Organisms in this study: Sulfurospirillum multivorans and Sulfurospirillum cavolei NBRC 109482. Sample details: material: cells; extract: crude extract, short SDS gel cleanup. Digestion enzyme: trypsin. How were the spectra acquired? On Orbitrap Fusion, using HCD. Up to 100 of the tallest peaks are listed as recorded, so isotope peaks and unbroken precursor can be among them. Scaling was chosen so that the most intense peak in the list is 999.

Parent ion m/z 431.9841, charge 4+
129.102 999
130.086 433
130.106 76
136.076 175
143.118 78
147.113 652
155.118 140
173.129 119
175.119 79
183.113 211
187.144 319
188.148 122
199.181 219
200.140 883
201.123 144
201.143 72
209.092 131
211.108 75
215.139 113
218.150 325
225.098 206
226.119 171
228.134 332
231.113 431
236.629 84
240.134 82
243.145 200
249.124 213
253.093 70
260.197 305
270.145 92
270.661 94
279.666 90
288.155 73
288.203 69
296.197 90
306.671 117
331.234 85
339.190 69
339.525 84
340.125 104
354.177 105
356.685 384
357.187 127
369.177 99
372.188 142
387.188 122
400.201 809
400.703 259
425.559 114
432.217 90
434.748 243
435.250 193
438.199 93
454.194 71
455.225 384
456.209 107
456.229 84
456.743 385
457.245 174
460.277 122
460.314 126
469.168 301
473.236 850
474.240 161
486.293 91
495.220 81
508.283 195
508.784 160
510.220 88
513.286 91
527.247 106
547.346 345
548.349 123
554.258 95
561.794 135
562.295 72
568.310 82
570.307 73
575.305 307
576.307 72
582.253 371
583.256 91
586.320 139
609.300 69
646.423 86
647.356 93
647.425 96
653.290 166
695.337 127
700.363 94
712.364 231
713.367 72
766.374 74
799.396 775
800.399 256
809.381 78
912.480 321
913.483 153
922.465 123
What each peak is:
147.113: y1
218.150: y2
331.234: y3
460.277: y4
575.305: y5
288.155: y5(2+)
712.364: y6
356.685: y6(2+)
799.396: y7
400.201: y7(2+)
912.480: y8
456.743: y8(2+)
513.286: y9(2+)
570.307: y10(2+)
339.190: y12(4+)
243.145: b2
372.188: b3
473.236: b4
586.320: b5
700.363: b6
129.102: y1-H2O
130.086: y1-NH3
200.140: y2-H2O
201.123: y2-NH3
695.337: y6-NH3
561.794: y10-NH3(2+)
226.119: b2-NH3
354.177: b3-H2O
455.225: b4-H2O
456.209: b4-NH3
568.310: b5-H2O
187.144: internal TI-CO
215.139: internal TI
225.098: internal SH
228.134: internal IN
253.093: internal HD
340.125: internal SHD
469.168: internal SHDE
495.220: internal HDEI
130.106: y1-H2O iso1
201.143: y2-H2O iso1
357.187: y6(2+) iso1
400.703: y7(2+) iso1
456.229: b4-H2O iso1
457.245: y8(2+) iso1
474.240: b4 iso1
562.295: y10-NH3(2+) iso1
576.307: y5 iso1
713.367: y6 iso1
800.399: y7 iso1
913.483: y8 iso1
Best candidate: NKETINIISHDEIAK (firm)
Mods: none; Elemental formula: C74H125N21O26; Monoisotopic mass: 1723.9105 Da; Precursor mass error: -1.8 ppm; Share of listed intensity explained: 66%; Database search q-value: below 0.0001; From protein: D-3-phosphoglycerate dehydrogenase (serA, A0AA86DXH8); Position in protein: 209-223; Species: Sulfurospirillum multivorans; Measured neutral mass: 1723.907 Da; Residues whose order the peaks leave open: N1-K2